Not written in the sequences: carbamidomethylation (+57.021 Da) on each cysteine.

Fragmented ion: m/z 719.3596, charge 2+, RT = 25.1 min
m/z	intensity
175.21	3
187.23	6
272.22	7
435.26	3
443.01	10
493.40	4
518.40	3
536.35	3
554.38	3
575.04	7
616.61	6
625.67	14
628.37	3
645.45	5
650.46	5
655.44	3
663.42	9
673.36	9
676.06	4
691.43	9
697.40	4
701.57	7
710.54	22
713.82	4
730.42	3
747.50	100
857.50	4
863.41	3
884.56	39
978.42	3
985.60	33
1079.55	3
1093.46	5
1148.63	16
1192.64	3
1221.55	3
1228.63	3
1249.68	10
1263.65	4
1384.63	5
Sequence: STTYTHPYQLAR (99%)
Modifications: none | Share of listed intensity explained: 83% | Bonds covered: 10 of 11 | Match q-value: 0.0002 | Residues whose order the peaks leave open: Y8-Q9
Peak labels: 747.50 -> y6, 884.56 -> y7, 985.60 -> y8, 710.54 -> prec-H2O^2, 1148.63 -> y9, 625.67 -> y10^2, 1249.68 -> y10, 443.01 -> y7^2, 691.43 -> b6, 663.42 -> a6, 673.36 -> b6-H2O, 272.22 -> b3-H2O, 575.04 -> y9^2, 650.46 -> y5, 1263.65 -> b11, 493.40 -> y8^2, 676.06 -> y11^2, 536.35 -> b5-H2O, 435.26 -> b4-H2O, 175.21 -> y1, 554.38 -> b5, 730.42 -> y6-NH3, 1079.55 -> b9, 1192.64 -> b10

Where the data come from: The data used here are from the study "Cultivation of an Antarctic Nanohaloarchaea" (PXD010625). The sample: run type: fraction series; organism: Candidatus Nanohaloarchaeum antarcticus with Halorubrum lacusprofundi (enrichment co-culture); material: cells (whole cell protein extract); extract: SDS-PAGE gel slice, in-gel trypsin digest; fraction: gel slice 52-95 kDa. The protease used was trypsin. Which instrument? Orbitrap Fusion Lumos. Fragments were measured at unit resolution, so match them within 0.5 m/z.